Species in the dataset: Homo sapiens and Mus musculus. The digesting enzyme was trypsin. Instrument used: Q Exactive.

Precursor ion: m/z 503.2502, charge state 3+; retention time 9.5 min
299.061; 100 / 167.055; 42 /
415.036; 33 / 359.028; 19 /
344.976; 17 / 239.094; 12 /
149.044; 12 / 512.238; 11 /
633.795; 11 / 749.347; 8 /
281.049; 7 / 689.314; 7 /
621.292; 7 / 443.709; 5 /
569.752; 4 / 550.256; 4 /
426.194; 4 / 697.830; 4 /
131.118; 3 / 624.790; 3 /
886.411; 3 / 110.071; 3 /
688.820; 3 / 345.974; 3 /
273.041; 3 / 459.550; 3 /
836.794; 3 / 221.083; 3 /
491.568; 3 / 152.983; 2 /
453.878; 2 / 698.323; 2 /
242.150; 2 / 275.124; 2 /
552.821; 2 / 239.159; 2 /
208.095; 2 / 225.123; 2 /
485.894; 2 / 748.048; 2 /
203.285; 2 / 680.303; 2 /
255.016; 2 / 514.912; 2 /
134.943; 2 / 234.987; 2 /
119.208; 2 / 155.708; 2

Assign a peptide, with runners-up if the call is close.
IQKDHHQASNSSR (very high)

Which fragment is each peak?
Imm-H at 110.071, b(2)-NH3 at 225.123, b(2) at 242.150, y(8)^2 at 443.709, y(9)^2 at 512.238, y(5) at 550.256, y(10)^2 at 569.752, y(6) at 621.292, y(11)-H2O^2 at 624.790, y(11)^2 at 633.795, y(12)-H2O^2 at 688.820, y(12)-NH3^2 at 689.314, y(12)^2 at 697.830, y(7) at 749.347, y(8) at 886.411

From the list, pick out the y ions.
y5, y6, y7, y8, y9, y10, y11 and y12.